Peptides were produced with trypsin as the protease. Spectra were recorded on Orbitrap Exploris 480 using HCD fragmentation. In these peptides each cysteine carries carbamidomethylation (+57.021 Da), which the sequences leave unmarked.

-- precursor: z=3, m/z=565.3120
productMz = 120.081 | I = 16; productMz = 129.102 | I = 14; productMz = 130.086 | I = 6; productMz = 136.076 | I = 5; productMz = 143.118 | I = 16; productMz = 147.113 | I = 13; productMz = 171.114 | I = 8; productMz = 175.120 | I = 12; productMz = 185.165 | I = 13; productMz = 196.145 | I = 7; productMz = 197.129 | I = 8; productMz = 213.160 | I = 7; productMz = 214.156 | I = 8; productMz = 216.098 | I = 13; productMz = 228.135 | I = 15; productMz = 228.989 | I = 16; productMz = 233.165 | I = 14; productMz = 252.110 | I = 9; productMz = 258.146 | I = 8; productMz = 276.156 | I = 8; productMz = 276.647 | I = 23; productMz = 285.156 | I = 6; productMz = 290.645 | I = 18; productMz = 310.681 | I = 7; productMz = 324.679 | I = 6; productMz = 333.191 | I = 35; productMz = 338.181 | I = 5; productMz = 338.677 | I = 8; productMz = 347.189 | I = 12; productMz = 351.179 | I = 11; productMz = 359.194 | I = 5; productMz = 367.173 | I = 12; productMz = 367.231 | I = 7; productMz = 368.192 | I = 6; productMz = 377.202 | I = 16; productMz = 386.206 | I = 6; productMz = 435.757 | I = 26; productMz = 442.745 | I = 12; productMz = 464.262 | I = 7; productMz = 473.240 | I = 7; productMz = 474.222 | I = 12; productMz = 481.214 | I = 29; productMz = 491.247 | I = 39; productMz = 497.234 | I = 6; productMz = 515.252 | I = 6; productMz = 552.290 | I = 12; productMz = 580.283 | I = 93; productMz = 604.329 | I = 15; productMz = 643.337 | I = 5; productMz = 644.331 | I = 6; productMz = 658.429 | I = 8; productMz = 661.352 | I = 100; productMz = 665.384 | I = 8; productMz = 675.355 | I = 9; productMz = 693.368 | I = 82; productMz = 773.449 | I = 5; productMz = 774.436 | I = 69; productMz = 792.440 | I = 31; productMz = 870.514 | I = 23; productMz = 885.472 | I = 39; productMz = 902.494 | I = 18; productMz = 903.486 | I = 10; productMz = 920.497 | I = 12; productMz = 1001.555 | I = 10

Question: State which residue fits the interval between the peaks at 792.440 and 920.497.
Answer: The step is 128.057; glutamine (Q) has residue mass 128.059 and matches it.

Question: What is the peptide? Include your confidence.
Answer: TQHNVLVQLGINTEK - 99%

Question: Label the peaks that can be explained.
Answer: [(129.102, "y1-H2O"), (130.086, "y1-NH3"), (143.118, "internal-LG-CO"), (147.113, "y1"), (171.114, "internal-LG"), (185.165, "internal-VL-CO"), (213.160, "internal-VL"), (216.098, "internal-NT"), (228.135, "internal-VQ"), (252.110, "internal-HN"), (258.146, "y2-H2O"), (276.156, "y2"), (285.156, "internal-GIN"), (290.645, "b5 2+"), (338.181, "b6-H2O 2+"), (338.677, "b6-NH3 2+"), (347.189, "b6 2+"), (351.179, "internal-HNV"), (359.194, "y3-H2O"), (367.173, "b3"), (377.202, "y3"), (386.206, "internal-GINT"), (442.745, "y8-H2O 2+"), (464.262, "internal-HNVL"), (473.240, "y4-H2O"), (474.222, "y4-NH3"), (481.214, "b4"), (491.247, "y4"), (552.290, "a5"), (580.283, "b5"), (604.329, "y5"), (643.337, "y6-H2O"), (644.331, "y6-NH3"), (661.352, "y6"), (675.355, "b6-H2O"), (693.368, "b6"), (774.436, "y7"), (792.440, "b7"), (885.472, "y8-NH3"), (902.494, "y8"), (920.497, "b8"), (1001.555, "y9")]